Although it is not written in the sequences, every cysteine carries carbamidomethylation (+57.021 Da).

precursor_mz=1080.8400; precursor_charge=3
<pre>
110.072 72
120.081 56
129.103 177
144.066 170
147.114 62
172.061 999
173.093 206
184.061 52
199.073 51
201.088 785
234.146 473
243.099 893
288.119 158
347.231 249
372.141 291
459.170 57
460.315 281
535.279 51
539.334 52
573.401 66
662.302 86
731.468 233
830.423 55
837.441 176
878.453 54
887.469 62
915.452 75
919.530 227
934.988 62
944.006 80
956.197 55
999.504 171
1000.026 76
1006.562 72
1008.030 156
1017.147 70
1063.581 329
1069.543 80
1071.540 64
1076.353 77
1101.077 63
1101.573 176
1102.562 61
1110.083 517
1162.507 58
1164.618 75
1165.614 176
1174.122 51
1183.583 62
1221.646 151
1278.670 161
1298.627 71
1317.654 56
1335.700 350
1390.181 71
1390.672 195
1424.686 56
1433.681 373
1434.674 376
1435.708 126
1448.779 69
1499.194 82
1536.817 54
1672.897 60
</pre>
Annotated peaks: 147.114 is y1 | 234.146 is y2 | 347.231 is y3 | 460.315 is y4 | 573.401 is y5 | 731.468 is y7 | 919.530 is y9 | 1006.562 is y10 | 1063.581 is y11 | 1164.618 is y12 | 1221.646 is y13 | 1278.670 is y14 | 1335.700 is y15 | 1448.779 is y16 | 1672.897 is y18 | 887.469 is y19++ | 944.006 is y20++ | 1008.030 is y21++ | 1110.083 is y23++ | 1174.122 is y24++ | 129.103 is y1-H2O | 878.453 is y19-H2O++ | 934.988 is y20-H2O++ | 1101.077 is y23-H2O++ | 1101.573 is y23-NH3++ | 1165.614 is y24-NH3++ | 110.072 is H immonium | 120.081 is F immonium
Candidate peptides:
  [Acetyl]-SESCDCLQGFQLTHSLGGGTGSGMGTLLISK | near certain, 99%
Modifications: acetylation on the N-terminus
Formula: C134H218N38O49S3
Calculated monoisotopic mass: 3239.4897 Da
Precursor mass error: +2.6 ppm
Share of listed intensity explained: 42%
Order taken from the database: S1-L7, G9-F10, H14-S15, G23-M24, G25-T26

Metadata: The sample under study is from Homo sapiens. For these spectra the fragmentation method was HCD.